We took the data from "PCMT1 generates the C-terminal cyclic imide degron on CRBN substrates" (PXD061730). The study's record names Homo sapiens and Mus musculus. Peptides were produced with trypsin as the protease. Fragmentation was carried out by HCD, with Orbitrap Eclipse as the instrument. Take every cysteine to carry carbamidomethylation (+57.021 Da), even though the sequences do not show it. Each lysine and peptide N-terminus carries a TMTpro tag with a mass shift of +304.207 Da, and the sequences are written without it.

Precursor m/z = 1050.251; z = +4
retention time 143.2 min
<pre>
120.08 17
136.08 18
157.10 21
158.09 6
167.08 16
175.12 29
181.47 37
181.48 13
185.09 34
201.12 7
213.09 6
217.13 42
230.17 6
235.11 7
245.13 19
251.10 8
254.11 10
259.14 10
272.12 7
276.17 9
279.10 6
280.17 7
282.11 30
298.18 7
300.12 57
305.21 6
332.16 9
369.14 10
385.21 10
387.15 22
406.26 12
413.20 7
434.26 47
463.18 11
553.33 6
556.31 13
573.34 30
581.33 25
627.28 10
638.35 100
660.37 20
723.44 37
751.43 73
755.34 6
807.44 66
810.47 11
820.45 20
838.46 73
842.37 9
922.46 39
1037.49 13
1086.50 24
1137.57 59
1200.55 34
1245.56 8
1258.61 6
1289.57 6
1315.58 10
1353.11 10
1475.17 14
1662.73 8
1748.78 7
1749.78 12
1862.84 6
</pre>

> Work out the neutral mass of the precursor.
Multiplying (m/z − 1.00728) by 4 gives a neutral mass of 4196.975 Da.

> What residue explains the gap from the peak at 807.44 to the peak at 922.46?
Spacing 115.02 -> aspartate (D), residue mass 115.03.

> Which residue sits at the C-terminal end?
R (arginine).

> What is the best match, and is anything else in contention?
EFGISPSDIPFSQGGGSRPDLSPSYDYDDFSPSITR
Match probability: 99%

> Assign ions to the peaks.
120.08,imm(F)
136.08,imm(Y)
157.10,int. SP-CO
158.09,y1-NH3
167.08,int. SP-H2O
175.12,y1
185.09,int. SP
201.12,int. IS
213.09,int. PD
217.13,int. PF-CO
235.11,int. FS
245.13,int. PF
251.10,int. SY
254.11,int. SPS-H2O
259.14,y2-NH3
272.12,int. SPS
276.17,y2
279.10,int. YD
280.17,int. ISP-H2O
282.11,int. PSD-H2O
298.18,int. ISP
300.12,int. PSD
305.21,whole tag
332.16,int. PFS
385.21,int. ISPS
387.15,int. SPSD
406.26,a1
413.20,int. PSDI
434.26,b1
463.18,int. PSYD
553.33,a2
556.31,y5-NH3
573.34,y5
581.33,b2
638.35,b3
660.37,y6
723.44,a4
751.43,b4
807.44,y7
810.47,a5
820.45,b5-H2O
838.46,b5
922.46,y8
1037.49,y9
1137.57,b8
1200.55,y10
1315.58,y11
1662.73,y14
1862.84,y16

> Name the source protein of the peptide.
Isoform 1 of Kinesin-like protein KIF2A (Kif2a, P28740-1, Mus musculus), residues 524 to 559.

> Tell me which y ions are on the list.
y1, y2, y5, y6, y7, y8, y9, y10, y11, y14 and y16.

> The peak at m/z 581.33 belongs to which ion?
The peak at m/z 581.33 belongs to b2, i.e. the first 2 residues (EF), charge 1+.